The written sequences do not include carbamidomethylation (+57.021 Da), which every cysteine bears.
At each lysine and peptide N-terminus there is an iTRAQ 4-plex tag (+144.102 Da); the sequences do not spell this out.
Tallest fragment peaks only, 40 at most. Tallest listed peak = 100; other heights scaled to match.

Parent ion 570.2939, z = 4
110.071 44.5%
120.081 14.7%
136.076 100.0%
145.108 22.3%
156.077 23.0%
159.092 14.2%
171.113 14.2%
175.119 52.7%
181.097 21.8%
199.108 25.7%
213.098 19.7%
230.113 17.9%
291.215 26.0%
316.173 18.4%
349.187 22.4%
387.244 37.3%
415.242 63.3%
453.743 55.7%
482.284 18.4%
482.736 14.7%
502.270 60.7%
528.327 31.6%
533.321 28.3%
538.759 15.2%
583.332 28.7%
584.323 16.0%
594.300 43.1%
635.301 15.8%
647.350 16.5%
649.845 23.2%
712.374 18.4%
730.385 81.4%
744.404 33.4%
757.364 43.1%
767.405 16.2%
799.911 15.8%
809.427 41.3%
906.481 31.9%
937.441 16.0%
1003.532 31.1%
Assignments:
y1: 175.119
y4: 482.284
y5: 583.332
y6: 712.374
y7: 809.427
y8: 906.481
y8^2: 453.743
y9: 1003.532
y9^2: 502.270
y12^2: 649.845
b2: 316.173
b3: 415.242
b4: 528.327
b6: 730.385
a3: 387.244
int GL: 171.113
int PT-H2O: 181.097
int PT: 199.108
immonium H: 110.071
immonium Y: 136.076
cleaved tag: 145.108
Call: GNVLSDYSPPTPPPETGLHR
Estimated probability: 0.99
Could also be: none close
Modified residues: only the fixed ones
Calculated monoisotopic mass: 2277.1511 Da
Precursor error: -2.0 ppm
Matched intensity: 67%
Backbone bonds with an ion: 12 of 19
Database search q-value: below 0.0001

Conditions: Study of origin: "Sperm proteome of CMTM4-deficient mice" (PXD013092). Derived from Mus musculus. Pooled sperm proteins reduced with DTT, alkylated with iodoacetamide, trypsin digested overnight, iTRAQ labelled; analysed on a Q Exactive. Conditions of this sample: material: sperm; itraq mix: Cmtm4 knockout and wild type. The peptides come from proteins digested with trypsin. What were the spectra measured on? Q Exactive.